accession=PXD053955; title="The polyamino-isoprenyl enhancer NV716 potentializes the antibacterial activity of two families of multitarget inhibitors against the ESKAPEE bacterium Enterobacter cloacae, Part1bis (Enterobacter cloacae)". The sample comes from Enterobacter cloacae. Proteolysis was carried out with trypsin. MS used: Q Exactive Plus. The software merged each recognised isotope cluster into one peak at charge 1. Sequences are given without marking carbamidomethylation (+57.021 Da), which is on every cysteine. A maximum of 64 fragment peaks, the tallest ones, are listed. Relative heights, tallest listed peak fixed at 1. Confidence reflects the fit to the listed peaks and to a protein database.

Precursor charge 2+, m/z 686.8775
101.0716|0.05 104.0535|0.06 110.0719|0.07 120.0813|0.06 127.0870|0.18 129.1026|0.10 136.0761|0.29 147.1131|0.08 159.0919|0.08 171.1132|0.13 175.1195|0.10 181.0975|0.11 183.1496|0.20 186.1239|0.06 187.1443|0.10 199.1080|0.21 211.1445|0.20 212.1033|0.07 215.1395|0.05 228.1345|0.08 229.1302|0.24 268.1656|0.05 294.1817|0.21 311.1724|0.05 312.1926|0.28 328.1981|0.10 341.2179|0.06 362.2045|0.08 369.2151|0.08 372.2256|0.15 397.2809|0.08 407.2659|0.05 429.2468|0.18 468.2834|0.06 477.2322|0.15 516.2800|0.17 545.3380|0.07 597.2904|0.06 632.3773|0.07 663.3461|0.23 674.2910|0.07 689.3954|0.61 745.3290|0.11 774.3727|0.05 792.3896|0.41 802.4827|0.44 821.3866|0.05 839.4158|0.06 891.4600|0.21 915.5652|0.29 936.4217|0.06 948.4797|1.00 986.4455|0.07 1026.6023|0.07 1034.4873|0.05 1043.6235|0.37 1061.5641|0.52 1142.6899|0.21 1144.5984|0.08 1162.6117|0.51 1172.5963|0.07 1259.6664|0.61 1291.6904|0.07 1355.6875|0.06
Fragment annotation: 147.1131 (y1 +K) | 372.2256 (y4 +PGA) | 429.2468 (y5 +G) | 516.2800 (y6 +S) | 663.3461 (y7 +F) | 792.3896 (y8 +E) | 891.4600 (y9 +V) | 948.4797 (y10 +G) | 1061.5641 (y11 +L) | 1162.6117 (y12 +T) | 1259.6664 (y13 +P) | 211.1445 (b2 +LP) | 312.1926 (b3 +T) | 129.1026 (y1-H2O) | 774.3727 (y8-H2O) | 1144.5984 (y12-H2O) | 294.1817 (b3-H2O) | 407.2659 (b4-H2O) | 183.1496 (a2) | 171.1132 (LG internal) | 181.0975 (PT-H2O internal) | 187.1443 (TL-CO internal) | 199.1080 (PT internal) | 212.1033 (GPG internal) | 215.1395 (TL internal) | 369.2151 (PTLG internal) | 468.2834 (PTLGV internal) | 120.0813 (Imm-F)
Top candidate: LPTLGVEFSGPGAK
Est. probability: 99%
Modified residues: none
Error: +0.5 ppm
Intensity explained: 57%
Precursor neutral mass: 1371.740 Da